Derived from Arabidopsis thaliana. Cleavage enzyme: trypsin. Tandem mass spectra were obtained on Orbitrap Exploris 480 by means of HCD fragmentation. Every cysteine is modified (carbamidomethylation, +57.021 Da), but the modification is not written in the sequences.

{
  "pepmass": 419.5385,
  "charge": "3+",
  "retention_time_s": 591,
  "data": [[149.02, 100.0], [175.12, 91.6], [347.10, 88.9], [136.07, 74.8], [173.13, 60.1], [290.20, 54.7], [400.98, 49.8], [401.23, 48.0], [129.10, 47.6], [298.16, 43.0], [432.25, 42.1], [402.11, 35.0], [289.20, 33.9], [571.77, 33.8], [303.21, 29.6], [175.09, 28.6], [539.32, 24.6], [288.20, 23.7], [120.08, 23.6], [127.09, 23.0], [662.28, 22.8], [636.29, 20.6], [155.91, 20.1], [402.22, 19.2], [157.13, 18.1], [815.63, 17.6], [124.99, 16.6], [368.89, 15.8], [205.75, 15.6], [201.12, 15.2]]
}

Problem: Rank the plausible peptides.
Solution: NFREDYEKR
Estimated confidence: 99%

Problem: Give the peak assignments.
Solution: 175.12 -> y1 +R, 303.21 -> y2 +K, 432.25 -> y3 +E, 298.16 -> y4^2 +Y, 571.77 -> y8^2, 662.28 -> b5, 120.08 -> imm F, 136.07 -> imm Y

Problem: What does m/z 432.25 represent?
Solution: m/z 432.25 is y3: the last 3 residues (EKR), charge 1+.

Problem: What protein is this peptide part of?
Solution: Proton pump-interactor 1 (PPI1, O23144), residues 356 to 364 (shared; other genes: 4).

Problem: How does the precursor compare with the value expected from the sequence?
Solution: The error is -0.7 ppm, given a calculated m/z of 419.5388.